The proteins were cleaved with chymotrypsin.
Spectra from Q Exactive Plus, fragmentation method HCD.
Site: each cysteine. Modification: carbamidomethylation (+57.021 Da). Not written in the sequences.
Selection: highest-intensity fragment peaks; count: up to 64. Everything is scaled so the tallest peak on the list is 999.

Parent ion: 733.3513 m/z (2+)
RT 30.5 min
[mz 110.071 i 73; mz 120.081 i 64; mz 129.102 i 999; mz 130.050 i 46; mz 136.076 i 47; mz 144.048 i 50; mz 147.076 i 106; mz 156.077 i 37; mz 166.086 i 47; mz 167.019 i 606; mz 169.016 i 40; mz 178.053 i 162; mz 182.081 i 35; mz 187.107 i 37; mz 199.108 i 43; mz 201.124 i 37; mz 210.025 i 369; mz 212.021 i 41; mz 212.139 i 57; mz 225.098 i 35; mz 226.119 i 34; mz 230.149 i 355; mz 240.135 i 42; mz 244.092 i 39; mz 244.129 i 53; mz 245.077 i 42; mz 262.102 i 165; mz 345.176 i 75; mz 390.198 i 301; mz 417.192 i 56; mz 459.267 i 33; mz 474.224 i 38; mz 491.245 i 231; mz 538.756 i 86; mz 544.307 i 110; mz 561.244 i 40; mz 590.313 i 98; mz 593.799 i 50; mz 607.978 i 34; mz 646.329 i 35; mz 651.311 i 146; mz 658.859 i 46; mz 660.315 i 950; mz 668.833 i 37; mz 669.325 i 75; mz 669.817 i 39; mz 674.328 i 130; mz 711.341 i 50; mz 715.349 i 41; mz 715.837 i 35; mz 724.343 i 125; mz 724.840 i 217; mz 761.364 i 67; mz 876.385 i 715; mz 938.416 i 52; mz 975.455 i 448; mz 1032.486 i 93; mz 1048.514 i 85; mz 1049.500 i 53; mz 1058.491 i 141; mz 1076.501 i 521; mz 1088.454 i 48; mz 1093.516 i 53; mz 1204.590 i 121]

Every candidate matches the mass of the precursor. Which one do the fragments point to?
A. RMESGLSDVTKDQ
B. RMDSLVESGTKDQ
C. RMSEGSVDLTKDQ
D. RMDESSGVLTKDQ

A, sequence RMESGLSDVTKDQ.

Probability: 99%
Ion assignments: y1-NH3 = 130.050, y1 = 147.076, internal-LS = 201.124, internal-TK-H2O = 212.139, internal-TK = 230.149, y2-H2O = 244.092, internal-KD = 244.129, y2-NH3 = 245.077, y2 = 262.102, internal-TKD = 345.176, y3 = 390.198, b3 = 417.192, y4 = 491.245, b10²⁺ = 538.756, b5 = 561.244, y5 = 590.313, b11-H2O²⁺ = 593.799, a6 = 646.329, b12-H2O²⁺ = 651.311, b12²⁺ = 660.315, b6 = 674.328, prec-H2O²⁺ = 724.343, prec-NH3²⁺ = 724.840, b7 = 761.364, b8 = 876.385, b9 = 975.455, y10-NH3 = 1032.486, a10 = 1048.514, y10 = 1049.500, b10-H2O = 1058.491, b10 = 1076.501, b11 = 1204.590